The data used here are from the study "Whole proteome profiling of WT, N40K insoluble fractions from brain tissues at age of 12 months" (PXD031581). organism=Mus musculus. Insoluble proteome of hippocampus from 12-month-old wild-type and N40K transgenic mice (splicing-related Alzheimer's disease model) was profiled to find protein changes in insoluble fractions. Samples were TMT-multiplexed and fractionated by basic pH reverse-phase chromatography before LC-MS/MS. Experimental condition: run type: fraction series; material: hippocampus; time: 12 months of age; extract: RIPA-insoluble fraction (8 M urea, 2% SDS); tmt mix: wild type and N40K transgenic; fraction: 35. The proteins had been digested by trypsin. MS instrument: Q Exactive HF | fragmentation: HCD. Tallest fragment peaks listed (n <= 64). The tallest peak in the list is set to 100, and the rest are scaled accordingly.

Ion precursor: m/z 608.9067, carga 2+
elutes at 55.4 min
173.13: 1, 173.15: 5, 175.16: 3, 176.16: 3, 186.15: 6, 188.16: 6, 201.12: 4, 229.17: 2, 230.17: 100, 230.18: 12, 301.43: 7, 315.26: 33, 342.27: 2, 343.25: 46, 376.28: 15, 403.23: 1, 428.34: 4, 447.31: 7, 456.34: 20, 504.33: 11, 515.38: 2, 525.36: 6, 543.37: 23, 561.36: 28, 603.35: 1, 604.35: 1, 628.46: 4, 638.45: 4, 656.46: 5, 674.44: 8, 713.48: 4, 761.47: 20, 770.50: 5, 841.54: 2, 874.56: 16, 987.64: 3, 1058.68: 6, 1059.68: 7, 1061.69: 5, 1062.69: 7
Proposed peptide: (tmt)-IISIGGAK(tmt)
Confidence in the match: confident
Modified residues: a TMT 6/10/11-plex tag on the N-terminus and a TMT 6/10/11-plex tag on K8 | Elemental formula: C50[13C]8H103N11[15N]2O14 | Calculated mass: 1215.7957 Da | Precursor mass error: +2.6 ppm | Explained intensity: 82% | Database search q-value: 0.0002 | Source protein: Homer protein homolog 3 (Homer3, Q99JP6) | Protein positions: 50-57 | Species: Mus musculus | Neutral mass: 1215.799 Da | Order not fixed by the main ion series: none
Peak assignments: 230.17 whole tag | 343.25 b1 | 315.26 a1 | 561.36 y4 | 543.37 b3 | 456.34 b2 | 761.47 y6 | 874.56 y7 | 376.28 y1 | 504.33 y3 | 674.44 y5 | 447.31 y2 | 525.36 b3-H2O | 770.50 b6 | 656.46 b4 | 638.45 b4-H2O | 628.46 a4 | 713.48 b5 | 428.34 a2 | 201.12 int. IS | 515.38 a3 | 841.54 b7 | 173.13 int. IS-CO